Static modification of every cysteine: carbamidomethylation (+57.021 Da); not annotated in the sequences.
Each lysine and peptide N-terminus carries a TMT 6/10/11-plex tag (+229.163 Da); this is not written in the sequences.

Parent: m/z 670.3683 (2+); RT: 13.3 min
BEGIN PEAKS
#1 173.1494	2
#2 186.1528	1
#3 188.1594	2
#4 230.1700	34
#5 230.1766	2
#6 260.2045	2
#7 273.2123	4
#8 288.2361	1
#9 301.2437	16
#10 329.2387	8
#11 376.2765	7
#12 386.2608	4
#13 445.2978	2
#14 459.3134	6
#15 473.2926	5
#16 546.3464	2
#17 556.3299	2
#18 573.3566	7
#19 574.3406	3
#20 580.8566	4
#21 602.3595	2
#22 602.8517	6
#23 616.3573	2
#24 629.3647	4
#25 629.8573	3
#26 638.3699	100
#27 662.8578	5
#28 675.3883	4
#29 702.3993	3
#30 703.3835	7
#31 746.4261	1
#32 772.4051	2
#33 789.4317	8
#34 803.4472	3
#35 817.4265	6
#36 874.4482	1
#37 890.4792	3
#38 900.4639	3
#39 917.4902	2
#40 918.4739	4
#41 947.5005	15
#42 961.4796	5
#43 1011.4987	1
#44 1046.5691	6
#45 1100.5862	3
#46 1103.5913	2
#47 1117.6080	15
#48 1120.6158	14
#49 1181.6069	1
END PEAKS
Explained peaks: 230.1700 is intact tag, 301.2437 is a1, 329.2387 is b1, 376.2765 is y1, 386.2608 is b2, 445.2978 is a3, 459.3134 is y2-64, 473.2926 is b3, 546.3464 is a4, 556.3299 is b4-18, 573.3566 is y3-64, 574.3406 is b4, 638.3699 is parent-64^2, 675.3883 is a5, 702.3993 is y4-64, 703.3835 is b5, 789.4317 is a6, 803.4472 is y5-64, 817.4265 is b6, 890.4792 is y6-64, 900.4639 is b7-64, 947.5005 is y7-64, 1011.4987 is y7
ID: VGSTENM[Oxidation]K [near certain]
Mods: oxidation on M7
Monoisotopic mass: 1338.7219 Da
Precursor mass error: +0.1 ppm
Matched intensity: 72%
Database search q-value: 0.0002
Neutral mass: 1338.722 Da
Residues the ladder does not order: none

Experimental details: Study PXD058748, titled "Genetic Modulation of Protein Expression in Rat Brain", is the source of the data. Taxonomy: Rattus norvegicus. The sample: material: whole brain. Digestion of the proteins employed trypsin. Instrument = Orbitrap Fusion; fragmentation = HCD.